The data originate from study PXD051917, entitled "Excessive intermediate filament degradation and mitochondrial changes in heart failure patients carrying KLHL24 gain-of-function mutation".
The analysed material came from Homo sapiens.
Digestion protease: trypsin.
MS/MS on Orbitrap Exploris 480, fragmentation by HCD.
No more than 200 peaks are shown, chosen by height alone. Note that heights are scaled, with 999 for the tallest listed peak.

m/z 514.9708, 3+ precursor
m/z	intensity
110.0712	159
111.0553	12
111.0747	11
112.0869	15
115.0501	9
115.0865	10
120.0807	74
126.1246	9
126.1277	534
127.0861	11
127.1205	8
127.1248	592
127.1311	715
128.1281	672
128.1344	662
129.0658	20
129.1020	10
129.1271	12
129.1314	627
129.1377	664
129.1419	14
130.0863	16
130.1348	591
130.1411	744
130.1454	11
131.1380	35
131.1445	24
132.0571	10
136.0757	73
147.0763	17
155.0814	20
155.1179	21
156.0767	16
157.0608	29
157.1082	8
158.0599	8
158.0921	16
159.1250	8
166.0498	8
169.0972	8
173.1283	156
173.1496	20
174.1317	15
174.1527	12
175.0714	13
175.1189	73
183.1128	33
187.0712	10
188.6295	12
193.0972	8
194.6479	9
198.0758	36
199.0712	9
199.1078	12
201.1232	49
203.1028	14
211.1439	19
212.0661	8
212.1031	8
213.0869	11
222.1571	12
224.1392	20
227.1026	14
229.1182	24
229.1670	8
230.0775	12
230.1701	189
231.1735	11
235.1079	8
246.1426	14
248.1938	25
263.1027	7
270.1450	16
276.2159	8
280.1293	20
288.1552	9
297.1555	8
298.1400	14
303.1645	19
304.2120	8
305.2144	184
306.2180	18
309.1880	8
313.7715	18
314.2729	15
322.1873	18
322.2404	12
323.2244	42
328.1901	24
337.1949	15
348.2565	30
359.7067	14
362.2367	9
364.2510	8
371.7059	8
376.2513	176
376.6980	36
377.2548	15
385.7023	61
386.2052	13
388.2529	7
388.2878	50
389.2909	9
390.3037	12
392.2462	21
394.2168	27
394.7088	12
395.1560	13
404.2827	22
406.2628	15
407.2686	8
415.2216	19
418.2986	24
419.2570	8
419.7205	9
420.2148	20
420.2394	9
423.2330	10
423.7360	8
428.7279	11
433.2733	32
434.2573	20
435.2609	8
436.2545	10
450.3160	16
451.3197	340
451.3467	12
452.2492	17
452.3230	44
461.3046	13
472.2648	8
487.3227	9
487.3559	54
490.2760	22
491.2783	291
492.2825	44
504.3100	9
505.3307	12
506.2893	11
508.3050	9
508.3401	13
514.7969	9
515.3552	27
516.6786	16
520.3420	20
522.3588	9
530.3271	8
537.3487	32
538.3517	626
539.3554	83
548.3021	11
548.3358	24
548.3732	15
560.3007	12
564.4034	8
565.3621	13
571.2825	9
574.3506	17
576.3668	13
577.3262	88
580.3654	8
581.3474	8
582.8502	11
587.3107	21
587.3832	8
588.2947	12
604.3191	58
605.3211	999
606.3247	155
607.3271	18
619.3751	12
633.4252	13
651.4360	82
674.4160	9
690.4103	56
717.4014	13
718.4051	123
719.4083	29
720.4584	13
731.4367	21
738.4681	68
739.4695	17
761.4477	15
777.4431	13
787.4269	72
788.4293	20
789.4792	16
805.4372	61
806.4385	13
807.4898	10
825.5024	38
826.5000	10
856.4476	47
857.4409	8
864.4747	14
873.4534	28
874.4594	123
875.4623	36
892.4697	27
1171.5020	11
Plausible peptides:
* (tmtpro)-AN(deam)NLSSLSK(tmtpro) 98%
Elemental formula: C54[13C]14H117N13[15N]4O22; Mass error: -0.3 ppm; Matched intensity: 80%; Backbone bonds with an ion: 8 of 8; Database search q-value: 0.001; Source protein: Vesicle-trafficking protein SEC22b (SEC22B, O75396); Location: 170-178
Fragment matches: {"126.1246": "tag reporter", "126.1277": "tag reporter", "127.1205": "tag reporter", "127.1248": "tag reporter", "127.1311": "tag reporter", "128.1281": "tag reporter", "128.1344": "tag reporter", "129.1271": "tag reporter", "129.1314": "tag reporter", "129.1377": "tag reporter", "129.1419": "tag reporter", "130.1348": "tag reporter", "130.1411": "tag reporter", "130.1454": "tag reporter", "131.1380": "tag reporter", "131.1445": "tag reporter", "147.0763": "int(SS-CO)", "157.0608": "int(SS-H2O)", "173.1283": "int(LS-CO)", "174.1317": "int(LS-CO) iso1", "175.0714": "int(SS)", "183.1128": "int(LS-H2O)", "201.1232": "int(LS)", "230.0775": "int(N(deam)N)", "270.1450": "int(LSS-H2O)", "288.1552": "int(LSS)", "305.2144": "intact tag", "306.2180": "intact tag iso1", "348.2565": "a(1)", "376.2513": "b(1)", "377.2548": "b(1) iso1", "451.3197": "y(1)", "452.3230": "y(1) iso1", "491.2783": "b(2)", "492.2825": "b(2) iso1", "520.3420": "y(2)-H2O", "538.3517": "y(2)", "539.3554": "y(2) iso1", "577.3262": "a(3)", "587.3107": "b(3)-H2O", "588.2947": "b(3)-NH3", "605.3211": "b(3)", "606.3247": "b(3) iso1", "607.3271": "b(3) iso2", "633.4252": "y(3)-H2O", "651.4360": "y(3)", "690.4103": "a(4)", "718.4051": "b(4)", "719.4083": "b(4) iso1", "720.4584": "y(4)-H2O", "738.4681": "y(4)", "739.4695": "y(4) iso1", "777.4431": "a(5)", "787.4269": "b(5)-H2O", "788.4293": "b(5)-H2O iso1", "805.4372": "b(5)", "806.4385": "b(5) iso1", "807.4898": "y(5)-H2O", "825.5024": "y(5)", "826.5000": "y(5) iso1", "864.4747": "a(6)", "874.4594": "b(6)-H2O", "875.4623": "b(6)-H2O iso1", "892.4697": "b(6)"}